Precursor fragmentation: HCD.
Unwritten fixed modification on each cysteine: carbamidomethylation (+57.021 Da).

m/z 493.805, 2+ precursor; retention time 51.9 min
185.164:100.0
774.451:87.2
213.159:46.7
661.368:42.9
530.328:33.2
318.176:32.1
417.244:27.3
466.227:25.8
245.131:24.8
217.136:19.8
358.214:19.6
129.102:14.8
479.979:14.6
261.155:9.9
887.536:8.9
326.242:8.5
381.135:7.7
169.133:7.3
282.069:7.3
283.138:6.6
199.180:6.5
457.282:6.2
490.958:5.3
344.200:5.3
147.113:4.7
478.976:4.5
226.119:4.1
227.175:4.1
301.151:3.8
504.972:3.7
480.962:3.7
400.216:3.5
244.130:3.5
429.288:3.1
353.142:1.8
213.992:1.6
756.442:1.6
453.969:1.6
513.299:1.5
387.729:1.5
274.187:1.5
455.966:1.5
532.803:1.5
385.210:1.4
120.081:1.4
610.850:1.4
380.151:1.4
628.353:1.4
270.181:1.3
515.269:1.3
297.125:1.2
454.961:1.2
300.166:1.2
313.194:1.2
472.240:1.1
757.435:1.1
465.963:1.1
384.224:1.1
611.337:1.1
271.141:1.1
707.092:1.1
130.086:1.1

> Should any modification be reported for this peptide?
Negative.

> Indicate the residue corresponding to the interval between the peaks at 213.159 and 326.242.
Observed difference: 113.083. Matching residue: leucine or isoleucine (L/I). Residue mass: 113.084.

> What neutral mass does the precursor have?
In daltons, 985.595, from (m/z − 1.00728) × 2.

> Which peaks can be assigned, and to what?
{"147.11": "y1", "261.16": "y2", "318.18": "y3", "417.24": "y4", "530.33": "y5", "661.37": "y6", "774.45": "y7", "387.73": "y7++", "887.54": "y8", "213.16": "b2", "326.24": "b3", "457.28": "b4", "129.10": "y1-H2O", "130.09": "y1-NH3", "244.13": "y2-NH3", "300.17": "y3-H2O", "301.15": "y3-NH3", "400.22": "y4-NH3", "513.30": "y5-NH3", "185.16": "a2", "429.29": "a4", "199.18": "II-CO internal", "217.14": "IM-CO internal", "227.18": "II internal", "245.13": "IM internal", "270.18": "LVG internal", "271.14": "VGN internal", "344.20": "MLV internal", "358.21": "IIM internal", "384.22": "LVGN internal"}

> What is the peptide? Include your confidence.
VIIMLVGNK
Probability correct: 0.99

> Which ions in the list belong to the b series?
b2, b3 and b4.

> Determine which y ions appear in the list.
y1, y2, y3, y4, y5, y6, y7 and y8.